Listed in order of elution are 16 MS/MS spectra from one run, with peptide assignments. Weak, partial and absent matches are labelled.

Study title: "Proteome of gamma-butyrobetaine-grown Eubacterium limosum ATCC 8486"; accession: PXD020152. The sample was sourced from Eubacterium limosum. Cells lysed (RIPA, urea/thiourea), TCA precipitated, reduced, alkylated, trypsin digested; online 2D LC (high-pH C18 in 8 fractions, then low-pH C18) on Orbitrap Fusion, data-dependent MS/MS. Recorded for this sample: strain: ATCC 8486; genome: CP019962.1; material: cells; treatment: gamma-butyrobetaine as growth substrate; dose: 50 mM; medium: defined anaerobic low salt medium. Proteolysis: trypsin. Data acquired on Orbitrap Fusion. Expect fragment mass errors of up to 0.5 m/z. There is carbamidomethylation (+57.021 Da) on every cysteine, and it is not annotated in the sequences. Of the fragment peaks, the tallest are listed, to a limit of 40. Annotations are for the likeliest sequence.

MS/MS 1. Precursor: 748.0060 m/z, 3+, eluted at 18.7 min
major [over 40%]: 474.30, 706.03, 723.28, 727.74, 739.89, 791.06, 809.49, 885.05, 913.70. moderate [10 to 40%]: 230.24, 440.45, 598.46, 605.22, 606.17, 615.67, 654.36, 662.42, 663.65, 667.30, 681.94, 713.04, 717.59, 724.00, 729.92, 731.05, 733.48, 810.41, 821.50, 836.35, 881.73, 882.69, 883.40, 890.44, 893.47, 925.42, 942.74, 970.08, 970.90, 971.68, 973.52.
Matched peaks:
y_4	474.30
y_6	662.42
b_12 2+	681.94
y_13 2+ or b_13 2+	717.59
b_14 2+	791.06
y_7	809.49
y_7 isotope	810.41
y_15-H2O 2+	821.50
b_16 2+	885.05
b_8-H2O	890.44
b_17 2+	913.70
b_18 2+	970.08
Proposed sequence: HCGIDPEVYSGFAFGMGLER
How sure: 90%
Modifications: only the fixed ones | Formula: C99H144N26O30S2 | Calculated mass: 2240.9983 Da | Bonds covered: 6 of 19 | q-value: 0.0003 | Measured neutral mass: 2240.996 Da | Order not shown by the fragments: H1-F12, G15-M16, E19-R20

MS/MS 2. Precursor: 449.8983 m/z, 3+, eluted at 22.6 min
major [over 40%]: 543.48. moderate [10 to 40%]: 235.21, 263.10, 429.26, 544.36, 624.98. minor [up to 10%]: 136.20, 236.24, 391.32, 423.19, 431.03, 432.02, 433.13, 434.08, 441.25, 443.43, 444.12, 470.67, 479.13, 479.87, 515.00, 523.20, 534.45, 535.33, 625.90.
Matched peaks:
imm. Y	136.20
a_2	235.21
b_2	263.10
y_7 2+	431.03
prec-H2O 3+	444.12
y_8 2+	479.13
y_9 2+	515.00
y_10-H2O 2+	534.45
y_10 2+	543.48
y_11 2+	624.98
Proposed sequence: VYGAPHTGYINR
How sure: 90%
Modifications: none | Formula: C61H90N18O17 | Calculated mass: 1346.6731 Da | Bonds covered: 5 of 11 | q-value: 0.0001 | Measured neutral mass: 1346.673 Da | Order not shown by the fragments: H6-R12

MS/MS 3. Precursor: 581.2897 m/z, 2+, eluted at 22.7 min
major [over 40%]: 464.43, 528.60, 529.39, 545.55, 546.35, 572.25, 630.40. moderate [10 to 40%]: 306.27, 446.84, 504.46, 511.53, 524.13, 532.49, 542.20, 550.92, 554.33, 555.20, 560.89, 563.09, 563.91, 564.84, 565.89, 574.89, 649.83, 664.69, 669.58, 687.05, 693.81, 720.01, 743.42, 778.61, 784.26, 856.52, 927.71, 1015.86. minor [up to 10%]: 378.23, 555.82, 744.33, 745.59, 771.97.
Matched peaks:
b_3	306.27
y_3	378.23
y_8 2+	464.43
b_5	532.49
prec-H2O 2+	572.25
y_5	630.40
b_6	669.58
y_6	743.42
y_6 isotope	744.33
y_7	856.52
Proposed sequence: YAALLHDCAK
How sure: 99%
Modifications: only the fixed ones | Formula: C51H80N14O15S | Calculated mass: 1160.5648 Da | Bonds covered: 6 of 9 | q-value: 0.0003 | Measured neutral mass: 1160.565 Da | Order not shown by the fragments: Y1-A2, C8-K10

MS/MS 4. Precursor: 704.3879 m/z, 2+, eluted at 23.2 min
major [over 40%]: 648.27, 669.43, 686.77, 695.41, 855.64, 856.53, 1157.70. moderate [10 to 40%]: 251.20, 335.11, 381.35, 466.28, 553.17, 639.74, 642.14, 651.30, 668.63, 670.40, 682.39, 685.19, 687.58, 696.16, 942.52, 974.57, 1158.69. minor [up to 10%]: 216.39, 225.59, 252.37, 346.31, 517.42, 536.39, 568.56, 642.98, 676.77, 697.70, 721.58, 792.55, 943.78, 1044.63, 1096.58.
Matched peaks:
b_2	251.20
b_4	466.28
b_5-NH3	536.39
b_5	553.17
y_13 2+	648.27
prec-H2O 2+	695.41
b_7	721.58
b_8	792.55
y_9	855.64
y_9 isotope	856.53
y_10	942.52
b_10-H2O	974.57
y_12	1157.70
Proposed sequence: IHNTSPAATVALGR
How sure: 90%
Modifications: none | Formula: C60H102N20O19 | Calculated mass: 1406.7630 Da | Bonds covered: 6 of 13 | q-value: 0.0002 | Measured neutral mass: 1406.761 Da | Order not shown by the fragments: N3-T4, P6-A7, T9-R14

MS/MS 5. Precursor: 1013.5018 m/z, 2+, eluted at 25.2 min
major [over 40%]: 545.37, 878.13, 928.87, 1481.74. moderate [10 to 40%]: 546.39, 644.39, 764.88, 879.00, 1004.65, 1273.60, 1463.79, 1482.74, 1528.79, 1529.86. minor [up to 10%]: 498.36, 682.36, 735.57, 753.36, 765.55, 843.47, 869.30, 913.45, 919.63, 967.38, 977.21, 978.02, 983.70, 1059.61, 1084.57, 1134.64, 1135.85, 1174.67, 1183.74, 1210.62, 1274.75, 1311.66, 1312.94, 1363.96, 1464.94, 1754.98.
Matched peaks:
b_5	498.36
y_5	545.37
y_5 isotope	546.39
y_6	644.39
b_7	682.36
b_8	753.36
y_16 2+	764.88
y_9	843.47
y_18 2+	878.13
y_19-H2O 2+	919.63
y_19 2+	928.87
b_10	967.38
y_20 2+	978.02
prec-H2O 2+	1004.65
y_11	1059.61
y_12	1174.67
b_12	1183.74
y_13	1273.60
y_13 isotope	1274.75
b_14	1311.66
b_16-H2O	1463.79
b_16-H2O isotope	1464.94
b_16	1481.74
b_16 isotope	1482.74
y_16	1528.79
y_16 isotope	1529.86
y_18	1754.98
Proposed sequence: AVTPEPSAVDTDGAAVPAETK
How sure: 99%
Modifications: none | Formula: C86H140N22O34 | Calculated mass: 2024.9902 Da | Bonds covered: 12 of 20 | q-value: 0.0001 | Measured neutral mass: 2024.989 Da | Order not shown by the fragments: P4-E5, P6-S7, T11-D12, G13-A14, P17-K21

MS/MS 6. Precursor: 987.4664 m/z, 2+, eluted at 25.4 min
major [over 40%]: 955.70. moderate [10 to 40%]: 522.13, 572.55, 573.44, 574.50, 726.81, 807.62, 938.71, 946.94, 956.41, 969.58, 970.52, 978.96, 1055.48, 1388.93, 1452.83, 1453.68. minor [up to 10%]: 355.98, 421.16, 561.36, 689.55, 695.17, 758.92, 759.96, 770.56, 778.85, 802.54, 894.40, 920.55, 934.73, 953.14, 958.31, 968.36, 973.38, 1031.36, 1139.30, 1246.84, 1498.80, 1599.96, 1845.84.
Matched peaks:
b_4	522.13
y_5	561.36
y_13 2+ or b_13-H2O 2+	726.81
y_7	807.62
y_9	1055.48
y_13	1452.83
y_16	1845.84
Proposed sequence: KETYPANDTM[+15.9949]FVGETVR
How sure: 90%
Modifications: oxidation on M10 | Formula: C85H132N22O30S | Calculated mass: 1972.9200 Da | Bonds covered: 5 of 16 | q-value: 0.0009 | Measured neutral mass: 1972.918 Da | Order not shown by the fragments: E2-Y4, P5-D8, T9-M10, F11-V12, G13-R17

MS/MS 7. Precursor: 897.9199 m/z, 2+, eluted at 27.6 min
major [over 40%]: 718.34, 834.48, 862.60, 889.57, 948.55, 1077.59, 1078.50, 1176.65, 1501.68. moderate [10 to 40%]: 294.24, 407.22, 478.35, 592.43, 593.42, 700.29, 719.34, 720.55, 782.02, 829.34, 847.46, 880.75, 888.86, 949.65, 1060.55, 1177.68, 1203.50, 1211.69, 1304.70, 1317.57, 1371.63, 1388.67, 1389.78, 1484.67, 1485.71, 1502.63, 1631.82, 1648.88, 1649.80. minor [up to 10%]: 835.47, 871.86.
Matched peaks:
y_2	294.24
y_3	407.22
y_4	478.35
y_5	592.43
b_6-H2O	700.29
b_6	718.34
b_6 isotope	719.34
y_13 2+	782.02
b_7-H2O	829.34
y_7	834.48
y_7 isotope	835.47
b_7 or y_14 2+	847.46
prec-H2O 2+	888.86
y_8	948.55
y_8 isotope	949.65
y_9-NH3	1060.55
y_9	1077.59
y_9 isotope	1078.50
y_10	1176.65
y_10 isotope	1177.68
b_10	1203.50
y_11	1304.70
b_11	1317.57
b_12-NH3	1371.63
b_12	1388.67
b_12 isotope	1389.78
b_13-NH3	1484.67
b_13-NH3 isotope	1485.71
b_13	1501.68
b_13 isotope	1502.63
b_14-NH3	1631.82
b_14	1648.88
b_14 isotope	1649.80
Proposed sequence: TMEEQVENNQNAIFK
How sure: 99%
Modifications: none | Formula: C75H119N21O28S | Calculated mass: 1793.8254 Da | Bonds covered: 11 of 14 | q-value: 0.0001 | Measured neutral mass: 1793.825 Da | Order not shown by the fragments: T1-M2, N9-Q10

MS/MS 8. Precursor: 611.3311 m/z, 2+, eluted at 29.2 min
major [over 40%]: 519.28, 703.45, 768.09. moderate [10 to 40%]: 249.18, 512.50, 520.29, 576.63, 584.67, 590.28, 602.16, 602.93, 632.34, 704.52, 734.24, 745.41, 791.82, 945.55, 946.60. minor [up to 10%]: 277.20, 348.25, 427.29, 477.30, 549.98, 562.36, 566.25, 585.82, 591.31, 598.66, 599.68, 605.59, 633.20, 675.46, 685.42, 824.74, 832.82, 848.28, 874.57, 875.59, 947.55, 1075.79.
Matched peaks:
a_2	249.18
b_2	277.20
b_3	348.25
b_4	477.30
y_4	519.28
y_4 isotope	520.29
a_5	562.36
b_5	590.28
b_5 isotope	591.31
y_5	632.34
y_5 isotope	633.20
a_6	675.46
b_6-H2O	685.42
b_6	703.45
b_6 isotope	704.52
y_6	745.41
y_7	874.57
y_7 isotope	875.59
y_8	945.55
y_8 isotope	946.60
b_8	947.55
Proposed sequence: YLAELLPM[+15.9949]QK
How sure: 99%
Modifications: oxidation on M8 | Formula: C56H92N12O16S | Calculated mass: 1220.6475 Da | Bonds covered: 6 of 9 | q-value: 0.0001 | Measured neutral mass: 1220.648 Da | Order not shown by the fragments: Y1-L2, P7-M8, Q9-K10

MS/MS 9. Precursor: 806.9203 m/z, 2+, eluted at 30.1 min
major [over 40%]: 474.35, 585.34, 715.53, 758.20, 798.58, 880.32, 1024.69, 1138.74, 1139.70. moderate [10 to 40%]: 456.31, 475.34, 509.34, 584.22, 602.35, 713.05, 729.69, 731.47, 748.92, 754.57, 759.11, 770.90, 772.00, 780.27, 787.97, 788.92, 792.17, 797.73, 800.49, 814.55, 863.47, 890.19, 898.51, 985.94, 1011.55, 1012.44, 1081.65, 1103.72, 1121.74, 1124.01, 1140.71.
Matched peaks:
y_4-H2O	456.31
y_4	474.35
y_5-NH3	585.34
y_5	602.35
y_6	715.53
prec-H2O 2+	797.73
y_7	814.55
b_10	898.51
b_11	1011.55
b_11 isotope	1012.44
y_9	1024.69
y_10	1081.65
y_11-NH3 or b_12-H2O	1121.74
y_11	1138.74
Proposed sequence: GSSGWGGPLVIQPTEK
How sure: 90%
Modifications: none | Formula: C72H113N19O23 | Calculated mass: 1611.8257 Da | Bonds covered: 7 of 15 | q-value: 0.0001 | Measured neutral mass: 1611.826 Da | Order not shown by the fragments: G1-W5, P8-L9, P13-K16

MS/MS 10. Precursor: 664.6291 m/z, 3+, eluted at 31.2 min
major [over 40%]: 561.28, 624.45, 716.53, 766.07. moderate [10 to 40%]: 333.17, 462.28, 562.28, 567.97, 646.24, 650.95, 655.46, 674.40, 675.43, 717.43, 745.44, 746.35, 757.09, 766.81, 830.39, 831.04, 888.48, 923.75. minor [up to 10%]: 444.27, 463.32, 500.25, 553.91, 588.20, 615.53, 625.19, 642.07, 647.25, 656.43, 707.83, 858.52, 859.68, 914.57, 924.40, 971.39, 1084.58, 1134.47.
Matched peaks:
y_3	333.17
y_4-H2O	444.27
y_4	462.28
y_4 isotope	463.32
y_5	561.28
y_5 isotope	562.28
b_9 2+	567.97
b_10 2+	624.45
b_11-H2O 2+	650.95
y_6	674.40
y_6 isotope	675.43
b_12 2+	716.53
y_7	745.44
y_7 isotope	746.35
b_13-H2O 2+	757.09
b_13 2+	766.07
b_14 2+	830.39
y_8	858.52
y_8 isotope	859.68
b_16-H2O 2+	914.57
b_16 2+	923.75
b_8	971.39
b_9	1134.47
Proposed sequence: DHEDESEEYLALVEDAK
How sure: 99%
Modifications: none | Formula: C84H126N20O36 | Calculated mass: 1990.8644 Da | Bonds covered: 8 of 16 | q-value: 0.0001 | Measured neutral mass: 1990.865 Da | Order not shown by the fragments: D1-E8, D15-A16

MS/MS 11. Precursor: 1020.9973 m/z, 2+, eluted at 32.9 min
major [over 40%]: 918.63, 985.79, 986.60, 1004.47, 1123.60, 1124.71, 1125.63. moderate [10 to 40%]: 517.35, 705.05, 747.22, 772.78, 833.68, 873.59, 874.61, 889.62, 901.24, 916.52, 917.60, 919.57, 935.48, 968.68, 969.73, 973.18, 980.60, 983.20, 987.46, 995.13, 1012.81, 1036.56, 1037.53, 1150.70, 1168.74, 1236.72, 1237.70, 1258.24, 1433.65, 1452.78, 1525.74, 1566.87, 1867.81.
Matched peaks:
y_4	517.35
y_14 2+	833.68
y_7	873.59
b_8	918.63
b_8 isotope	919.57
y_8	1036.56
y_9	1123.60
y_9 isotope	1124.71
b_10-H2O	1150.70
b_10	1168.74
y_10	1236.72
y_10 isotope	1237.70
y_13	1566.87
Proposed sequence: LFDVDSQLSYDQIENVR
How sure: 90%
Modifications: none | Formula: C89H137N23O32 | Calculated mass: 2039.9800 Da | Bonds covered: 7 of 16 | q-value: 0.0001 | Measured neutral mass: 2039.980 Da | Order not shown by the fragments: L1-D3, D5-Q7, D11-I13, E14-R17

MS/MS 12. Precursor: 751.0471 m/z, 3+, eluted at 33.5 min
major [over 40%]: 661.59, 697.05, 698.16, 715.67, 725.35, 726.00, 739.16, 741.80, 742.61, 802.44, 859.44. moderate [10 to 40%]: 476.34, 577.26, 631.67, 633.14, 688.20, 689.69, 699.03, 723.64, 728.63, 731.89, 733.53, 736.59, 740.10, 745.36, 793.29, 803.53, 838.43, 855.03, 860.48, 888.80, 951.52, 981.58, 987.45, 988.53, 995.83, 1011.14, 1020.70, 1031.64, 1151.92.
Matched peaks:
y_4	476.34
y_5	577.26
b_12 2+	633.14
b_13 2+	661.59
b_14 2+	697.05
b_15 2+	725.35
y_7	745.36
y_8	802.44
y_8 isotope	803.53
y_9	859.44
y_9 isotope	860.48
b_19 2+	888.80
b_9	951.52
y_11	987.45
y_11 isotope	988.53
b_21 2+	995.83
Proposed sequence: IVEGPNPLMAELGAGGPATDVDK
How sure: 90%
Modifications: none | Formula: C97H159N25O34S | Calculated mass: 2250.1202 Da | Bonds covered: 9 of 22 | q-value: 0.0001 | Measured neutral mass: 2250.119 Da | Order not shown by the fragments: I1-M9, A10-L12, P17-A18, D20-V21, D22-K23

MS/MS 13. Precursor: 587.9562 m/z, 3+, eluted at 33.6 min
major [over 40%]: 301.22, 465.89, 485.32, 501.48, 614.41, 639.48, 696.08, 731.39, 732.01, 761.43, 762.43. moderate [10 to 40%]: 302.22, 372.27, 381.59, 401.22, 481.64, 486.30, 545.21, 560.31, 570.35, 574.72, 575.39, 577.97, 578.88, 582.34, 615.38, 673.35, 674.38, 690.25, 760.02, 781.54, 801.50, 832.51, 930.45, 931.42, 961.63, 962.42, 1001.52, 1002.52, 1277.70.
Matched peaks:
y_3	301.22
y_4	372.27
b_7 2+	401.22
b_8 2+	465.89
y_9 2+	481.64
y_5	485.32
y_5 isotope	486.30
b_9 2+	501.48
y_10 2+	545.21
b_5	560.31
b_10 2+	574.72
prec-H2O 3+	582.34
y_6	614.41
y_6 isotope	615.38
b_11 2+	639.48
b_6	673.35
b_6 isotope	674.38
b_12 2+	696.08
b_13 2+	731.39
b_14 2+	760.02
y_7	761.43
y_7 isotope	762.43
y_14 2+	781.54
b_7	801.50
y_8	832.51
b_8	930.45
b_8 isotope	931.42
y_9	961.63
b_9	1001.52
b_9 isotope	1002.52
b_11	1277.70
Proposed sequence: VTDDEIQEAFELAGPK
How sure: 99%
Modifications: none | Formula: C77H120N18O29 | Calculated mass: 1760.8469 Da | Bonds covered: 11 of 15 | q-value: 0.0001 | Measured neutral mass: 1760.847 Da | Order not shown by the fragments: V1-T2, D3-E5, P15-K16

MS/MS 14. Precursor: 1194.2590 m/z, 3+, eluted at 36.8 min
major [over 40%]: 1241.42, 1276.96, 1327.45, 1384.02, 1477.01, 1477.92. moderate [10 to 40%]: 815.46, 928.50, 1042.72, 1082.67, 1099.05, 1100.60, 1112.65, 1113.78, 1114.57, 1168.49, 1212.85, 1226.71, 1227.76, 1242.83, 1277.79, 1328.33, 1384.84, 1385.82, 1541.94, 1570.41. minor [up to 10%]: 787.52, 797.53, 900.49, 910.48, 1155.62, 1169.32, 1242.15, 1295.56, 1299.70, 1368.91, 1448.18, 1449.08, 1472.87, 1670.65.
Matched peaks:
a_8	787.52
b_8	815.46
y_8 or a_9	900.49
b_9-H2O	910.48
b_9	928.50
b_11-H2O	1082.67
y_20 2+	1099.05
b_11	1100.60
y_10	1112.65
y_32 3+	1113.78
y_22 2+	1212.85
y_11	1226.71
y_23 2+	1241.42
y_24 2+	1276.96
y_25 2+	1327.45
y_26 2+	1384.02
y_27 2+	1448.18
y_28 2+	1477.01
Proposed sequence: IEAEGEGEITAGDIITDADVEILNPDM[+15.9949]HIATLAK
How sure: 90%
Modifications: oxidation on M27 | Formula: C153H250N38O58S | Calculated mass: 3579.7502 Da | Bonds covered: 11 of 33 | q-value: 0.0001 | Measured neutral mass: 3579.755 Da | Order not shown by the fragments: I1-E2, A3-E6, D13-I14, I15-L23, P25-K34

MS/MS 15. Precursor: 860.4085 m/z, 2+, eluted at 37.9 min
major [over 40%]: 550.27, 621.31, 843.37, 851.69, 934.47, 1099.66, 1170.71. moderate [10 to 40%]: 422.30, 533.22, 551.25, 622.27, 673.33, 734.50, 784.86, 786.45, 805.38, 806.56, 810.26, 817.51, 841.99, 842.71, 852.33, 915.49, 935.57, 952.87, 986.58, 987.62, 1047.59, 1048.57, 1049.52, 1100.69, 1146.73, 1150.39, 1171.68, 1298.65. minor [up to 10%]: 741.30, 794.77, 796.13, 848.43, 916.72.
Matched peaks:
y_3	422.30
y_4-NH3	533.22
y_4	550.27
y_4 isotope	551.25
y_5	621.31
y_5 isotope	622.27
b_6	673.33
y_6	734.50
b_7	786.45
y_7	805.38
y_7 isotope	806.56
prec-H2O 2+	851.69
b_8	915.49
y_8	934.47
y_8 isotope	935.57
b_9	986.58
b_9 isotope	987.62
y_9	1047.59
y_9 isotope	1048.57
b_10	1099.66
b_10 isotope	1100.69
y_10	1146.73
b_11	1170.71
b_11 isotope	1171.68
b_12	1298.65
Proposed sequence: DLTDEVIEAIAQCDK
How sure: 99%
Modifications: only the fixed ones | Formula: C71H118N18O29S | Calculated mass: 1718.8033 Da | Bonds covered: 8 of 14 | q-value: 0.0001 | Measured neutral mass: 1718.802 Da | Order not shown by the fragments: D1-E5, C13-K15

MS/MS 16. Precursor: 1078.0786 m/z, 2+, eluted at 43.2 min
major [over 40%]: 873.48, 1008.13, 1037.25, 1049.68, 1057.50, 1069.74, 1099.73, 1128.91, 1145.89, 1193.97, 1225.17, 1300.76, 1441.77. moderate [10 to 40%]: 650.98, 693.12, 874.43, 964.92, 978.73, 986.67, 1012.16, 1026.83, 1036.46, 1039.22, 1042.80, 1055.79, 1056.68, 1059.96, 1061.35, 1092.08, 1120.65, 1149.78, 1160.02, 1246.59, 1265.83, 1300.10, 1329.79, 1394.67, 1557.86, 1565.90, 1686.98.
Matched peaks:
y_8	873.48
y_8 isotope	874.43
y_9	986.67
y_10	1099.73
y_13	1441.77
Proposed sequence: LSVGLEDINDLIADLDQALK
How sure: 60%
Measured neutral mass: 2154.143 Da